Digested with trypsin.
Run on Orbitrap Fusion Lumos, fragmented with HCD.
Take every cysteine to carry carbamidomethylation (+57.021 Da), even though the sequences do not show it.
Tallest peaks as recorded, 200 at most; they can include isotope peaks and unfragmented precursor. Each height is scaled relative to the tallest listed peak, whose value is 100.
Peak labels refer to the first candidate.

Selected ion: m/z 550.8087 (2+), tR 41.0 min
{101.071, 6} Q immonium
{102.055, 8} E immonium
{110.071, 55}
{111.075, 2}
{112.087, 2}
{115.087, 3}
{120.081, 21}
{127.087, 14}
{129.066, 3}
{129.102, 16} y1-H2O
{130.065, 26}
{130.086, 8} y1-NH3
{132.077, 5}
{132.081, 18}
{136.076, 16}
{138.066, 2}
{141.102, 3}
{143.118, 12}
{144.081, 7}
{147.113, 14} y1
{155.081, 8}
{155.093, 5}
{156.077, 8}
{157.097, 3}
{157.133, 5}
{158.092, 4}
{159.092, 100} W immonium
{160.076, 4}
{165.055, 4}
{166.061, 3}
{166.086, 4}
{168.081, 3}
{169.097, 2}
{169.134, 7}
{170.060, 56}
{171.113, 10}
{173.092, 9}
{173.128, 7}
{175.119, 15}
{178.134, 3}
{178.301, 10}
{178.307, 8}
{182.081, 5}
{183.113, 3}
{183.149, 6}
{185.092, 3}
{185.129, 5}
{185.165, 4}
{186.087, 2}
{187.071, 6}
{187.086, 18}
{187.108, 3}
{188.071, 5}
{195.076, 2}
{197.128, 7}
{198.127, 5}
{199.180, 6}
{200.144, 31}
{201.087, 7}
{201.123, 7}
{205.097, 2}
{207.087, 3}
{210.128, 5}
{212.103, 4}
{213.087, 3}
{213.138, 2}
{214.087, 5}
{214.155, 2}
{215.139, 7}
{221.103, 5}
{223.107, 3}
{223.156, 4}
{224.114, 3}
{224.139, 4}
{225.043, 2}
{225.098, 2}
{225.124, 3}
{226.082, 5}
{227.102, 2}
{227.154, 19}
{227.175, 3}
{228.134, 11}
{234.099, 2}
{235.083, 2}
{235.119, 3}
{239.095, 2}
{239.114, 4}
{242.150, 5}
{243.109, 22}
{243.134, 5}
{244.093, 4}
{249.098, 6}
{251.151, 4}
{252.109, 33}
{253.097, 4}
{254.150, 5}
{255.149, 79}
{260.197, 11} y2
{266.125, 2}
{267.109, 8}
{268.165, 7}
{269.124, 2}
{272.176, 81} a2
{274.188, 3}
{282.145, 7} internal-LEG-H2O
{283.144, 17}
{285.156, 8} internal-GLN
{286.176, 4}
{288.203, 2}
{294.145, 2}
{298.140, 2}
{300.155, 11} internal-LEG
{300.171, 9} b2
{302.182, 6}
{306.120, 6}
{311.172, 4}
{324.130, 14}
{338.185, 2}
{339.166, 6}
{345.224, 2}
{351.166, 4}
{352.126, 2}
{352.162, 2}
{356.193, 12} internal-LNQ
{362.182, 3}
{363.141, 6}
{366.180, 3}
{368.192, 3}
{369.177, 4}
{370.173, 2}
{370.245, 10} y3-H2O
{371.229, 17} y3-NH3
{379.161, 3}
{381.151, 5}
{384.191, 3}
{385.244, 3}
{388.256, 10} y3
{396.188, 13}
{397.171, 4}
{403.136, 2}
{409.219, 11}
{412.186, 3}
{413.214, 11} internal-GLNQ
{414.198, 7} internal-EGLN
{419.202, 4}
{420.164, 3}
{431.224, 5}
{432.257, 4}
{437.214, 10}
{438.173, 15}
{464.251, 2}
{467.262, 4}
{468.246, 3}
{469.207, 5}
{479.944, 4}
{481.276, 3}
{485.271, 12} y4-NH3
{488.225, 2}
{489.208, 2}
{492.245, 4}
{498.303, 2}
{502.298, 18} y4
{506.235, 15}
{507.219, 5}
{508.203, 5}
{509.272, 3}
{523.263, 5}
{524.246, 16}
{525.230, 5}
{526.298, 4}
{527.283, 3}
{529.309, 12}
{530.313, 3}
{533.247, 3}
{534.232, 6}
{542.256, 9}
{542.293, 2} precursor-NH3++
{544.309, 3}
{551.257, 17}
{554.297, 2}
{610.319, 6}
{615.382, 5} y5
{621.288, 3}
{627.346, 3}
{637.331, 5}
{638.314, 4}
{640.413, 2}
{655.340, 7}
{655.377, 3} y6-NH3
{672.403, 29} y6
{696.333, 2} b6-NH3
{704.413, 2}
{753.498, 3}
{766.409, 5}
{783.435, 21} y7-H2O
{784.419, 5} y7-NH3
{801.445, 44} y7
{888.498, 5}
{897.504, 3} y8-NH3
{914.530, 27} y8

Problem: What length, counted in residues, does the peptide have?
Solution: Length: 9 residues.

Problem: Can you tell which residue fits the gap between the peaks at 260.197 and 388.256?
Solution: A gap of 128.059 fits glutamine (Q), residue mass 128.059.

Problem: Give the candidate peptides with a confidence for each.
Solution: WLEGLNQLK [confident]